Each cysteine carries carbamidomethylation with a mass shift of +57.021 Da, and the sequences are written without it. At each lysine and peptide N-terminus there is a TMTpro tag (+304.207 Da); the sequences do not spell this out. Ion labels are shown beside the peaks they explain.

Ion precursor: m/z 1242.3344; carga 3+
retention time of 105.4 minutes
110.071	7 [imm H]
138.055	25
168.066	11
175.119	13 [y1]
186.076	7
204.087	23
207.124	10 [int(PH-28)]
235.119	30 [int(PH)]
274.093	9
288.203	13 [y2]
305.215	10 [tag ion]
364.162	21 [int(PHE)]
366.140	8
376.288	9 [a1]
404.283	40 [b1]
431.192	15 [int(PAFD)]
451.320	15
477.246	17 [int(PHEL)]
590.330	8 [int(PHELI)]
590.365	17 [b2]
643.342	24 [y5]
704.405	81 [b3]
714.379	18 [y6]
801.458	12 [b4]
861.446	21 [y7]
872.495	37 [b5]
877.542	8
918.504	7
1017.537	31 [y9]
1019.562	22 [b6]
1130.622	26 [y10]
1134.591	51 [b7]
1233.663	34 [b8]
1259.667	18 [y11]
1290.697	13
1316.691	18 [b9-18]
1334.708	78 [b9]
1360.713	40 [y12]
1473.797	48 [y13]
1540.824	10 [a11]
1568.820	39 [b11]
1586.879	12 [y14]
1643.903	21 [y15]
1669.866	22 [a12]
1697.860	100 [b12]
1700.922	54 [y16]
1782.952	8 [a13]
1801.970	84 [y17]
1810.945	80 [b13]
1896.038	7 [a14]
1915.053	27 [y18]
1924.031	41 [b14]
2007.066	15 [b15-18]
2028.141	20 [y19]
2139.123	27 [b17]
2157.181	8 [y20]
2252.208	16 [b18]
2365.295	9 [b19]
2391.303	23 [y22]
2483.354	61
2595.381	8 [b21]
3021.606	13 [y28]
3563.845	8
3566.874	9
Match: VWNPAFDVTPHELITGGIITELGVFAPEELR (99%)
Mods: only the fixed ones; Precursor mass error: -0.6 ppm; Matched intensity: 87%; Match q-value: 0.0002; Neutral mass: 3723.981 Da; Order taken from the database: P10-H11, G23-V24, P27-E29

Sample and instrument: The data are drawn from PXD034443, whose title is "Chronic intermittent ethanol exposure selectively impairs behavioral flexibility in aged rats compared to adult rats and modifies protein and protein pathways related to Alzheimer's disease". Sample: Rattus norvegicus. Experimental condition: material: hippocampus; time: aged (70 weeks old at start); tmt mix: ethanol gavage and water gavage rats; fraction: 8. The peptides result from digestion with trypsin. The measurements were made on Q Exactive HF.